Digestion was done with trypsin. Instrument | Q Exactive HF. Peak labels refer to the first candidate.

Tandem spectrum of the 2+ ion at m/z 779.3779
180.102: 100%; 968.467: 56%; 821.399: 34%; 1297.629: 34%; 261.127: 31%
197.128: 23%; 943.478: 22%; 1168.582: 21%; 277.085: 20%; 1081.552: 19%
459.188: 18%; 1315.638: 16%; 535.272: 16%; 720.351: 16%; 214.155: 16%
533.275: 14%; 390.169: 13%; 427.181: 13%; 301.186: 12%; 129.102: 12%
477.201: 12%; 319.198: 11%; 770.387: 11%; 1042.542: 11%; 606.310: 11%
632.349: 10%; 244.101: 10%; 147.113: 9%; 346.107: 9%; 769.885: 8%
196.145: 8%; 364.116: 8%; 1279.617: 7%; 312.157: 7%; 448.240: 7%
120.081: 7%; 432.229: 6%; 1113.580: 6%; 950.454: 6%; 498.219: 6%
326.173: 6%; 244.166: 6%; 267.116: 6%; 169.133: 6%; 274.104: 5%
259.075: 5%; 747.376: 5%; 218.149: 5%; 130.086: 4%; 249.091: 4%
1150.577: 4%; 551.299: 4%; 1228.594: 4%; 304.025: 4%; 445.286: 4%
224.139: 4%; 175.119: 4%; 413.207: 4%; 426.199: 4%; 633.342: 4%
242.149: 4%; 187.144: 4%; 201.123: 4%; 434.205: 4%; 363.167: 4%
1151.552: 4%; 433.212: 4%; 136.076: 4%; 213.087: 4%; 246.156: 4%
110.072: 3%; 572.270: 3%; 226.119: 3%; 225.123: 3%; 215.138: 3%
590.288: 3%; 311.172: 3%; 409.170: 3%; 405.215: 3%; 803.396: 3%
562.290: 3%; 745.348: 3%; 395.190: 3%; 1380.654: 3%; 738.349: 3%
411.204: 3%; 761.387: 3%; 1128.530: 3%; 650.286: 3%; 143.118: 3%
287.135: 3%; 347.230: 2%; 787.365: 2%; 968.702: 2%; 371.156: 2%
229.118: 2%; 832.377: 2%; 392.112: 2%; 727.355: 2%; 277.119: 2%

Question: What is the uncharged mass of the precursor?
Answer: 1556.741 Da, where the mass equals 2 times (m/z − 1.00728).

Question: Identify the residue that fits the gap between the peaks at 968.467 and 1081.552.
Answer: The residue matching the gap of 113.085 is leucine or isoleucine (L/I), residue mass 113.084.

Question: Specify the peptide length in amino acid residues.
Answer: It contains 14 residues.

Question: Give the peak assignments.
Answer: [(147.113, "y1 +K"), (218.149, "y2 +A"), (319.198, "y3 +T"), (448.240, "y4 +E"), (535.272, "y5 +S"), (606.310, "y6 +A"), (720.351, "y7 +N"), (821.399, "y8 +T"), (411.204, "y8++"), (968.467, "y9 +F"), (1081.552, "y10 +I"), (1168.582, "y11 +S"), (1297.629, "y12 +E"), (261.127, "b2 +IM[Oxidation]"), (390.169, "b3 +E"), (477.201, "b4 +S"), (590.288, "b5 +I"), (129.102, "y1-H2O"), (130.086, "y1-NH3"), (201.123, "y2-NH3"), (301.186, "y3-H2O"), (803.396, "y8-H2O"), (950.454, "y9-H2O"), (1150.577, "y11-H2O"), (1151.552, "y11-NH3"), (1279.617, "y12-H2O"), (197.128, "b2-CH4SO"), (326.173, "b3-CH4SO"), (459.188, "b4-H2O"), (572.270, "b5-H2O"), (562.290, "a5"), (747.376, "precursor-CH4SO++"), (249.091, "internal-M[Oxidation]E-CO"), (259.075, "internal-M[Oxidation]E-H2O"), (277.085, "internal-M[Oxidation]E"), (287.135, "internal-TNA"), (346.107, "internal-M[Oxidation]ES-H2O"), (363.167, "internal-FTN"), (364.116, "internal-M[Oxidation]ES"), (434.205, "internal-FTNA"), (120.081, "imm(F)")]

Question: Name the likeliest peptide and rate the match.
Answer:
#1 IM[Oxidation]ESIFTNASETAK: confident